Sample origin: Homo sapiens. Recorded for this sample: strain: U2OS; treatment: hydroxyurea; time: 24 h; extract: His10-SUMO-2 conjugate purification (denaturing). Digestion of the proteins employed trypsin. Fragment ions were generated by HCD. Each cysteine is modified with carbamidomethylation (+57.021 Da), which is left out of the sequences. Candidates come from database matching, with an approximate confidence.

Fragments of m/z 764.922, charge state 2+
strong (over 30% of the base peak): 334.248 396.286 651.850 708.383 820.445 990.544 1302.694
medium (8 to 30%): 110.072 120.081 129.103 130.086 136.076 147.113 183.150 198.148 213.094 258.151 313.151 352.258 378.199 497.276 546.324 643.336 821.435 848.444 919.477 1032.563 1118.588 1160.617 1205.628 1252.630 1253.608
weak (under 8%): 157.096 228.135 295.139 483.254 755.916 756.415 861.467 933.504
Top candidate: (ac)-ALPSQGLSSSAVLEK (prob. 0.90)
Mods: acetylation on the N-terminus
Chemical formula: C66H113N17O24
Calculated monoisotopic mass: 1527.8144 Da
Bond coverage: 7 of 14
Neutral mass: 1527.829 Da
Marked peaks: y1-H2O (129.103); y1-NH3 (130.086); y1 (147.113); internal PSQ-H2O (295.139); internal PSQ (313.151); internal PSQGL (483.254); y13-NH3++ (643.336); y13++ (651.850); y14++ (708.383); parent-H2O++ (755.916); parent-NH3++ (756.415); y8 (820.445); y10 (990.544); y11 (1118.588); y12 (1205.628); y13 (1302.694)